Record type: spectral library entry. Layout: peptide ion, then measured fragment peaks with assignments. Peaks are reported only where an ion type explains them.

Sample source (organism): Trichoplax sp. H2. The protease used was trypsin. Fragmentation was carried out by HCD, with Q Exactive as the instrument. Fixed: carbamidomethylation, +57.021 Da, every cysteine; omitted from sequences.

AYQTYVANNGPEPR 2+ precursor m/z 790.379
1. 136.08 : 0.570 "imm. Y"
2. 207.11 : 0.782 "a2"
3. 212.10 : 0.135 "int(QT-H2O)"
4. 230.11 : 0.115 "int(QT)"
5. 235.11 : 0.412 "b2"
6. 272.17 : 0.815 "y2"
7. 292.13 : 0.113 "int(YQ)"
8. 363.17 : 0.178 "b3"
9. 446.20 : 0.183 "b4-H2O"
10. 498.27 : 0.172 "y4"
11. 555.29 : 0.175 "y5"
12. 664.32 : 0.127 "y12-H2O(2+)"
13. 669.33 : 0.204 "y6"
14. 783.37 : 0.445 "y7"
15. 854.41 : 1.000 "y8"
16. 953.48 : 0.711 "y9"
17. 1116.54 : 0.705 "y10"
18. 1217.58 : 0.714 "y11"
19. 1328.61 : 0.135 "y12-NH3"
Probability: 99%

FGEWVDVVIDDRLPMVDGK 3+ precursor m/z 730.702
1. 159.09 : 0.640 "imm. W"
2. 177.10 : 0.228 "a2"
3. 185.16 : 0.062 "int(VI-CO)"
4. 186.12 : 0.133 "y2-H2O"
5. 187.07 : 0.114 "int(GE)"
6. 187.11 : 0.134 "y2-NH3"
7. 204.13 : 0.927 "y2"
8. 205.10 : 1.000 "b2"
9. 213.16 : 0.051 "int(VI)"
10. 215.10 : 0.085 "int(VD)"
11. 258.16 : 0.300 "int(WV-CO)"
12. 286.15 : 0.106 "int(WV)"
13. 301.15 : 0.068 "y3-H2O"
14. 314.17 : 0.394 "int(VDV)"
15. 316.13 : 0.260 "b3-H2O"
16. 319.16 : 0.424 "y3"
17. 334.14 : 0.627 "b3"
18. 373.15 : 0.102 "int(GEW)"
19. 401.18 : 0.115 "int(WVD)"
20. 413.24 : 0.119 "int(VDVV)"
21. 418.23 : 0.092 "y4"
22. 492.22 : 0.088 "a4"
23. 515.77 : 0.094 "y9(2+)"
24. 520.22 : 0.081 "b4"
25. 646.32 : 0.282 "y6"
26. 679.36 : 0.285 "y12(2+)"
27. 728.89 : 0.227 "y13(2+)"
28. 786.41 : 0.559 "y14(2+)"
29. 835.94 : 0.350 "y15(2+)"
30. 928.99 : 0.122 "y16(2+)"
31. 929.48 : 0.234 "y16(2+) 13C"
32. 1022.01 : 0.253 "y18(2+)"
33. 1258.66 : 0.126 "y11"
34. 1357.72 : 0.115 "y12"
Probability: 99%

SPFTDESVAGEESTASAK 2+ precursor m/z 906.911
1. 129.10 : 0.104 "y1-H2O"
2. 147.11 : 0.132 "y1"
3. 157.10 : 0.630 "a2"
4. 185.09 : 0.239 "b2"
5. 218.15 : 0.149 "y2"
6. 245.13 : 0.100 "int(PF)"
7. 305.18 : 0.155 "y3"
8. 314.15 : 0.173 "b3-H2O"
9. 346.13 : 0.097 "int(TDE)"
10. 433.21 : 0.136 "b4"
11. 461.20 : 0.159 "int(PFTD)"
12. 530.22 : 0.112 "b5-H2O"
13. 548.23 : 0.191 "b5"
14. 677.27 : 0.122 "b6"
15. 693.35 : 0.114 "y7"
16. 845.36 : 0.102 "b8-H2O"
17. 879.41 : 0.538 "y9"
18. 950.45 : 1.000 "y10"
19. 1136.54 : 0.219 "y12"
Probability: 99%

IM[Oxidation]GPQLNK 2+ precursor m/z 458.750
1. 70.07 : 0.411 "imm. P"
2. 84.05 : 0.016 "imm. Q-NH3"
3. 84.08 : 0.130 "imm. K-NH3"
4. 86.10 : 1.000 "imm. L/I"
5. 87.06 : 0.029 "imm. N"
6. 101.07 : 0.058 "imm. Q"
7. 129.10 : 0.221 "y1-H2O"
8. 130.09 : 0.075 "y1-NH3"
9. 147.11 : 0.121 "y1"
10. 197.13 : 0.142 "b2-CH4SO"
11. 226.12 : 0.055 "int(PQ)"
12. 244.13 : 0.018 "y2-NH3"
13. 261.13 : 0.025 "b2"
14. 261.15 : 0.054 "y2"
15. 283.14 : 0.016 "int(GPQ)"
16. 370.21 : 0.017 "y7-CH4SO(2+)"
17. 374.24 : 0.016 "y3"
18. 402.20 : 0.019 "y7(2+)"
19. 426.75 : 0.021 "precursor-CH4SO(2+)"
20. 599.35 : 0.021 "y5"
21. 656.37 : 0.134 "y6"
22. 803.40 : 0.016 "y7"
Probability: 99%

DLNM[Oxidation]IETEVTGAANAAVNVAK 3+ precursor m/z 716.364
1. 102.06 : 0.254 "imm. E"
2. 129.10 : 0.699 "y1-H2O"
3. 130.09 : 0.143 "y1-NH3"
4. 147.11 : 0.235 "y1"
5. 186.09 : 0.199 "int(AN)"
6. 186.12 : 0.167 "int(VN-CO)"
7. 200.14 : 0.175 "y2-H2O"
8. 201.12 : 1.000 "a2"
9. 214.12 : 0.135 "int(VN)"
10. 218.15 : 0.226 "y2"
11. 229.12 : 0.231 "b2"
12. 230.11 : 0.168 "int(TGA)"
13. 257.12 : 0.225 "int(AAN)"
14. 262.09 : 0.181 "int(NM[Oxidation])"
15. 285.16 : 0.150 "int(AVN)"
16. 317.22 : 0.153 "y3"
17. 343.16 : 0.538 "b3"
18. 431.26 : 0.530 "y4"
19. 490.20 : 0.257 "b4"
20. 530.32 : 0.551 "y5"
21. 601.36 : 0.794 "y6"
22. 603.28 : 0.189 "b5"
23. 672.40 : 0.481 "y7"
24. 786.44 : 0.763 "y8"
25. 857.47 : 0.746 "y9"
26. 985.53 : 0.522 "y11"
Probability: 90%